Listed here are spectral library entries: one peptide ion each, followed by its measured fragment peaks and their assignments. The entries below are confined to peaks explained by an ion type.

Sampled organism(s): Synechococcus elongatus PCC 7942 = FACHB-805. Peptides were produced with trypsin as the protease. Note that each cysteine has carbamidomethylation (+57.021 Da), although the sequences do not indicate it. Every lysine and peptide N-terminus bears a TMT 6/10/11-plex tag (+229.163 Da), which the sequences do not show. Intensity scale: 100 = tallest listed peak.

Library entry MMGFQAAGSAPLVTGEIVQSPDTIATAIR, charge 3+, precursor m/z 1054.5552
  120.081=23 (immonium F)
  169.097=8 (AP internal)
  175.119=60 (y1)
  183.149=45 (PL-CO internal)
  187.071=9 (GE internal)
  201.123=11 (VT internal)
  211.144=64 (PL internal)
  213.087=9 (PD internal)
  230.170=64 (tag ion)
  288.119=22 (TGE internal)
  288.203=11 (y2)
  300.156=8 (GEI internal)
  310.213=29 (PLV internal)
  359.241=9 (y3)
  361.211=10 (b1)
  387.187=8 (VTGE internal)
  411.260=10 (PLVT internal)
  460.288=9 (y4)
  492.251=13 (b2)
  531.325=17 (y5)
  549.273=21 (b3)
  597.324=18 (PLVTGE internal)
  644.409=8 (y6)
  696.341=29 (b4)
  745.457=56 (y7)
  796.406=10 (a5)
  824.400=51 (b5)
  895.437=51 (b6)
  957.536=90 (y9)
  966.475=40 (b7)
  1023.494=24 (b8)
  1044.569=79 (y10)
  1082.532=15 (a9)
  1092.517=22 (b9-H2O)
  1110.528=57 (b9)
  1153.572=15 (a10)
  1155.603=16 (y11-NH3)
  1163.554=32 (b10-H2O)
  1172.629=53 (y11)
  1181.565=100 (b10)
  1271.696=61 (y12)
  1384.782=21 (y13)
  1391.700=15 (b12)
  1490.771=11 (b13)
  1570.842=21 (y15)
  1671.895=24 (y16)
ID confidence: 0.99

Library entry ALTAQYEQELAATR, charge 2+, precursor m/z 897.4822
  136.076=17 (immonium Y)
  158.092=7 (y1-NH3)
  175.119=44 (y1)
  230.170=100 (tag ion)
  244.129=7 (AAT internal)
  258.109=12 (EQ internal)
  259.141=8 (y2-NH3)
  273.213=32 (a1)
  301.207=60 (b1)
  386.296=13 (a2)
  414.291=30 (b2)
  515.338=19 (b3)
  531.326=22 (y5)
  586.376=17 (b4)
  660.365=7 (y6)
  714.435=35 (b5)
  788.423=22 (y7)
  877.497=19 (b6)
  888.969=11 (parent-NH3++)
  1006.537=15 (b7)
  1080.532=10 (y9)
  1208.588=11 (y10)
  1263.641=12 (b9)
  1279.627=14 (y11)
  1380.676=35 (y12)
  1493.755=23 (y13)
ID confidence: 0.99

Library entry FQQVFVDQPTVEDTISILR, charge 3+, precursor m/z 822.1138
  120.081=97 (immonium F)
  158.093=11 (y1-NH3)
  171.113=14 (PT-CO internal)
  175.119=60 (y1)
  181.097=18 (PT-H2O internal)
  199.108=14 (PT internal)
  201.124=9 (TV internal)
  215.103=8 (VD internal)
  219.149=16 (VF-CO internal)
  230.170=69 (tag ion)
  244.093=11 (DQ internal)
  247.144=10 (VF internal)
  271.177=8 (y2-NH3)
  288.203=10 (y2)
  377.239=17 (b1)
  488.320=11 (y4)
  505.297=32 (b2)
  601.403=8 (y5)
  605.361=15 (a3)
  633.356=100 (b3)
  702.451=35 (y6)
  704.428=18 (a4)
  732.424=94 (b4)
  817.478=25 (y7)
  851.499=9 (a5)
  879.493=59 (b5)
  946.521=40 (y8)
  978.562=16 (b6)
  1045.589=25 (y9)
  1093.588=32 (b7)
  1146.637=21 (y10)
  1221.647=13 (b8)
  1225.679=11 (y11-H2O)
  1243.689=56 (y11)
  1354.724=12 (y12-NH3)
ID confidence: 0.99

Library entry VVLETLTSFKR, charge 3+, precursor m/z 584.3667
  120.081=13 (immonium F)
  158.093=13 (y1-NH3)
  175.119=67 (y1)
  230.170=100 (tag ion)
  301.244=36 (a1)
  329.239=62 (b1)
  428.307=29 (b2)
  541.332=12 (y7++)
  541.391=25 (b3)
  578.359=12 (parent-H2O+++)
  662.391=8 (y9++)
  670.434=33 (b4)
  711.930=25 (y10++)
  749.450=14 (y4-NH3)
  753.469=12 (b5-H2O)
  771.482=23 (b5)
  850.500=14 (y5-NH3)
  867.524=15 (y5)
  1081.660=13 (y7)
  1323.781=9 (y9)
ID confidence: 0.99

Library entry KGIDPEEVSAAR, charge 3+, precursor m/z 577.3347
  112.087=4 (immonium R-NH3)
  158.093=7 (y1-NH3)
  175.119=26 (y1)
  227.103=3 (PE internal)
  229.130=4 (y2-NH3)
  230.170=37 (tag ion)
  322.728=7 (b2++)
  356.145=7 (PEE internal)
  379.270=6 (b3++)
  404.226=4 (y4)
  436.784=100 (b4++)
  503.294=7 (y5)
  549.832=10 (b6++)
  614.354=12 (b7++)
  632.336=6 (y6)
  663.887=4 (b8++)
  698.398=4 (b9-H2O++)
  707.405=4 (b9++)
  761.377=3 (y7)
  840.423=4 (y8-H2O)
  841.404=3 (y8-NH3)
  858.432=67 (y8)
  872.562=4 (b4)
ID confidence: 0.99